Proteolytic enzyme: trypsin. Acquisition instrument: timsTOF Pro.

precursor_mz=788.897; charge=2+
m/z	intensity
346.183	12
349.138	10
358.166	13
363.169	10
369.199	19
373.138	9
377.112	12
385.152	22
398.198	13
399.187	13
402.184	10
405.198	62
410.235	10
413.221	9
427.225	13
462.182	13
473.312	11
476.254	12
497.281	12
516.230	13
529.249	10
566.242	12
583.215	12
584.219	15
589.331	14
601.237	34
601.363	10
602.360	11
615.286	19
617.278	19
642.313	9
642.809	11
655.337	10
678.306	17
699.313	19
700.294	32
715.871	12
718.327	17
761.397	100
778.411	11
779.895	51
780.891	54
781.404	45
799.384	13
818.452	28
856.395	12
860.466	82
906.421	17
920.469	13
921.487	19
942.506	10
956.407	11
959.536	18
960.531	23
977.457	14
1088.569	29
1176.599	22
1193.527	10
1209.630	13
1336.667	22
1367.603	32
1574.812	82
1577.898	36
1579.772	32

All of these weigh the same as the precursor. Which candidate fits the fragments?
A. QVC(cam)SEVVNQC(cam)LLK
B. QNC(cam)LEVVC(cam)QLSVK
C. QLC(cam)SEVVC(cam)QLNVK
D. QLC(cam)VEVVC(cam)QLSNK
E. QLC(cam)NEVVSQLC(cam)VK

Answer C: QLC(cam)SEVVC(cam)QLNVK. Tally of matched b and y ions: 0 for A, 1 for B, 7 for C, 2 for D and 2 for E.

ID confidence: high, 99%
Interpreted peaks: 473.312 (y4+), 601.363 (y5+), 761.397 (y6+), 860.466 (y7+), 959.536 (y8+), 1088.569 (y9+), 402.184 (b3+), 942.506 (y8-NH3+), 715.871 (y12-H2O++), 385.152 (b3-NH3+), 601.237 (b5-NH3+), 699.313 (b6-H2O+), 700.294 (b6-NH3+), 779.895 (parent-H2O++), 377.112 (int. C(cam)SE)